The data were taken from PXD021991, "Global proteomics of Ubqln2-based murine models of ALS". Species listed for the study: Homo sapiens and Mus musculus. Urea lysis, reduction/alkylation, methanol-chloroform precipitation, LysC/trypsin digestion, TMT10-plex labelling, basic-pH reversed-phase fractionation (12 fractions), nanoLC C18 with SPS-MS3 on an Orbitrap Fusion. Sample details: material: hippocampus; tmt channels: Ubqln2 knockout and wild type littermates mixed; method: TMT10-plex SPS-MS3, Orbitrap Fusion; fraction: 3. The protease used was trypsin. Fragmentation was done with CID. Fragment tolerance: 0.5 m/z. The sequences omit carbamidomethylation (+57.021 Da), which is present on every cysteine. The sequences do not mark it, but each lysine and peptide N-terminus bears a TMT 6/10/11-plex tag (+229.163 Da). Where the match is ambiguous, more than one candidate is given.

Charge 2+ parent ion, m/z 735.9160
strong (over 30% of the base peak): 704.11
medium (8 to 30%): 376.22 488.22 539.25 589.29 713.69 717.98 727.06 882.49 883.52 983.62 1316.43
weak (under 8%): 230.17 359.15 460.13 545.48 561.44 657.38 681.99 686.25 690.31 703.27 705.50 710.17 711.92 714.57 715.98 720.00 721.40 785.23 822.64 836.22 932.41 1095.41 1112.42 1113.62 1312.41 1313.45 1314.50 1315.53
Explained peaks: y1 at 376.22, a2 at 460.13, b2 at 488.22, y2 at 539.25, b3 at 589.29, parent-H2O++ at 727.06, y5 at 882.49, y5 iso1 at 883.52, b6 at 932.41, y6 at 983.62, y7 at 1112.42
Proposed sequence: EETPVFYK
Probability correct: 99%
Formula: C64[13C]8H109N11[15N]2O19
Calculated mass: 1469.8172 Da
Backbone bonds with an ion: 5 of 7
Neutral mass: 1469.817 Da